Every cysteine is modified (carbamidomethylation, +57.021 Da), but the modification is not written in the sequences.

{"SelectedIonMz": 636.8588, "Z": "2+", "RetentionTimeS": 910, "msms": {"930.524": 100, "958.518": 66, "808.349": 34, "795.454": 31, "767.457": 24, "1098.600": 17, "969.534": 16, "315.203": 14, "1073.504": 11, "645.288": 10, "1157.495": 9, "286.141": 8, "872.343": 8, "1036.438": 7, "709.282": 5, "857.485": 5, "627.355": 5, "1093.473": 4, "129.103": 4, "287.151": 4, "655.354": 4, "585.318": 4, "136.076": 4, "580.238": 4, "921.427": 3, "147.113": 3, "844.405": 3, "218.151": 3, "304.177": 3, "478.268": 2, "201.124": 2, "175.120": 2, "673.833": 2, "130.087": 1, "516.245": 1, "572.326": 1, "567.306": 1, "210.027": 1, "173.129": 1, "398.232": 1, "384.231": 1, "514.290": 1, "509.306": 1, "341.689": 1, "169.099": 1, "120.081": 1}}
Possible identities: {"FRPPSPLYPAK": "high, 99%"}
Modified residues: none; Bonds covered: 7 of 10; Order not fixed by the main ion series: F1-R2, P3-S5
Fragment assignments: 930.524 = a8, 958.518 = b8, 795.454 = b7, 767.457 = a7, 969.534 = y9, 315.203 = y3, 129.103 = y1-H2O, 287.151 = b2-NH3, 585.318 = b5, 136.076 = imm Y, 147.113 = y1, 218.151 = y2, 304.177 = b2, 478.268 = y4, 201.124 = y2-NH3, 130.087 = y1-NH3, 567.306 = b5-H2O, 398.232 = b7²⁺, 341.689 = b6²⁺, 120.081 = imm F
Likely interfering peptide: LGDLYEEEM(+15.99)R (2+), giving 175.120 = y1, 286.141 = b3, 580.238 = y4, 709.282 = y5, 872.343 = y6

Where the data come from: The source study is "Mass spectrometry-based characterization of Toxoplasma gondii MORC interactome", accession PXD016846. The study covers Toxoplasma gondii RH and Toxoplasma gondii PRU. Recorded for this sample: genotype: HA-Flag-tagged MORC, ku80 knockout; material: parasite cell extract, affinity purified eluate gel band; treatment: anti-FLAG pull-down of MORC. The proteins underwent trypsin digestion.